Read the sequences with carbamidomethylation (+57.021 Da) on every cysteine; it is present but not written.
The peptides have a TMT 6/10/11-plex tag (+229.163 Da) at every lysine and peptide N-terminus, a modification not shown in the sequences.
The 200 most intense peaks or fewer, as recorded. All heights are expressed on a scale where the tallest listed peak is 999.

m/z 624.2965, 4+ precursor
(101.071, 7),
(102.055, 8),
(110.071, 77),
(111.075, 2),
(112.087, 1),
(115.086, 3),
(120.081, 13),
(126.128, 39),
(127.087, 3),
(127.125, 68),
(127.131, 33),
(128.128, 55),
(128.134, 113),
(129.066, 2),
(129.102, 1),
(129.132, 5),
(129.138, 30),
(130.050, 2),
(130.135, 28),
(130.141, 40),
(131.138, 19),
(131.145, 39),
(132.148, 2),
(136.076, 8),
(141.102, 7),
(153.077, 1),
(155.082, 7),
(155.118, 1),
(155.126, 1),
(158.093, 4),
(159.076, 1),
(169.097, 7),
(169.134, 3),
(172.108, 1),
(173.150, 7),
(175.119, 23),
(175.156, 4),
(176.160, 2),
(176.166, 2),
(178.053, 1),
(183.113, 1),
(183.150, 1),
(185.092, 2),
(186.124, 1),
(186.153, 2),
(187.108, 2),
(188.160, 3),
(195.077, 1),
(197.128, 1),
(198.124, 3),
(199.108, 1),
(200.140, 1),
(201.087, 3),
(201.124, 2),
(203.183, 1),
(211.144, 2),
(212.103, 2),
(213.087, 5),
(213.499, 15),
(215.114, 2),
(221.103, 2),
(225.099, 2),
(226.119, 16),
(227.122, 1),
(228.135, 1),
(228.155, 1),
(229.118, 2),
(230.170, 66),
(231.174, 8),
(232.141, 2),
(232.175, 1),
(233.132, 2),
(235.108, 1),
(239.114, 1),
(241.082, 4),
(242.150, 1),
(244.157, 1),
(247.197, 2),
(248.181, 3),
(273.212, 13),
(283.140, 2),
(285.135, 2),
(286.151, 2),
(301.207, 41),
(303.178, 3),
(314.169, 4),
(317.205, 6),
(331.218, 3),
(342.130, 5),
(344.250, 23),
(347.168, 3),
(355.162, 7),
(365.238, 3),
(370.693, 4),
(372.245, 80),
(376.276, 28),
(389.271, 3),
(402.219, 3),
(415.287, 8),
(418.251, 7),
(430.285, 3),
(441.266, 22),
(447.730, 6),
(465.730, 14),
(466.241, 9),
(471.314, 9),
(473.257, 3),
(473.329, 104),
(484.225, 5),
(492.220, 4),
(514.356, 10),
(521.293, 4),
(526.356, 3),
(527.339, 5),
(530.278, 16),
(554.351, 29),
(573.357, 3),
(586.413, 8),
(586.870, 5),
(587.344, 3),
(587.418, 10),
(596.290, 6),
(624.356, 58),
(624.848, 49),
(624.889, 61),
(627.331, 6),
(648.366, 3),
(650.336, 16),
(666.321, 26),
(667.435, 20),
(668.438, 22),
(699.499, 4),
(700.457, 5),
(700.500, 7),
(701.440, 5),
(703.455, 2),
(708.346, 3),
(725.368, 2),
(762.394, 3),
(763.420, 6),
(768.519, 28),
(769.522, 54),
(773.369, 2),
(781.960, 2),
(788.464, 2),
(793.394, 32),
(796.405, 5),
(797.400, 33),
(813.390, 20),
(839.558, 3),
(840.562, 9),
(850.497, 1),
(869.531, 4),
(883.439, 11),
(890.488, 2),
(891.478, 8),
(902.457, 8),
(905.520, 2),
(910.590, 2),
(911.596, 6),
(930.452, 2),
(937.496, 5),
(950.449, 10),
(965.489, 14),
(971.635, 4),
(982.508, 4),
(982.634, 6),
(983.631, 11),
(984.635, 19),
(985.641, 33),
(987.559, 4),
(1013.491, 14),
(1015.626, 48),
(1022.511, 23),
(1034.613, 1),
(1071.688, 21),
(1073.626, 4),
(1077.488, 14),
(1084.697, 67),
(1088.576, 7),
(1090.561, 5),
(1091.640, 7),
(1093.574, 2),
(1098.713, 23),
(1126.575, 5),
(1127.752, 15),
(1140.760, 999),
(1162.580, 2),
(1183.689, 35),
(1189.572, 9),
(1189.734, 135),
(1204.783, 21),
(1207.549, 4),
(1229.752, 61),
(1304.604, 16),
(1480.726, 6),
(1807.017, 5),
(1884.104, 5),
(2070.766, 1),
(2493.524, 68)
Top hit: TSPYDHM[+15.9949]LPGAEHFAEYAGR (prob. 0.90)
Explained intensity: 24% | Cleavages seen: 15 of 19 | Protein: 3-mercaptopyruvate sulfurtransferase (MPST, P25325) | Organism: Homo sapiens | Observed mass: 2493.157 Da | Order not fixed by the main ion series: P3-D5, G10-A11, A15-E16
Ion assignments:
y(1) 175.119
y(2) 232.141
y(3) 303.178
y(4) 466.241
y(6) 666.321
y(7) 813.390
y(8) 950.449
y(11) 1207.549
y(12) 1304.604
b(1) 331.218
b(2) 418.251
b(5) 793.394
b(6) 930.452
b(6)^2+ 465.730
b(7) 1077.488
b(11)^2+ 708.346
y(1)-17 158.093
y(2)-17 215.114
y(3)-17 286.151
b(7)-64 1013.491
b(8)-64 1126.575
b(12)-64 1480.726
a(6) 902.457
imm E 102.055
imm H 110.071
imm R-17 112.087
imm F 120.081
imm Y 136.076
cleaved tag 230.170
tag reporter 126.128
tag reporter 127.125
tag reporter 127.131
tag reporter 128.128
tag reporter 128.134
tag reporter 129.132
tag reporter 129.138
tag reporter 130.135
tag reporter 130.141
tag reporter 131.138
tag reporter 131.145
imm H M+1 111.075
tag reporter M+1 132.148
cleaved tag M+1 231.174
cleaved tag M+2 232.175

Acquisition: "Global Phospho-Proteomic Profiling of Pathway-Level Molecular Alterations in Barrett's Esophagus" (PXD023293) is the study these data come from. Species sampled: Homo sapiens. Experimental condition: material: esophageal biopsy; multiplexed: Barrett's esophagus, paired adjacent normal and non-Barrett's control biopsies. Protein cleavage by trypsin. MS/MS acquired on Q Exactive HF-X. Where isotope peaks gave a fragment's charge, it was converted to its singly charged m/z.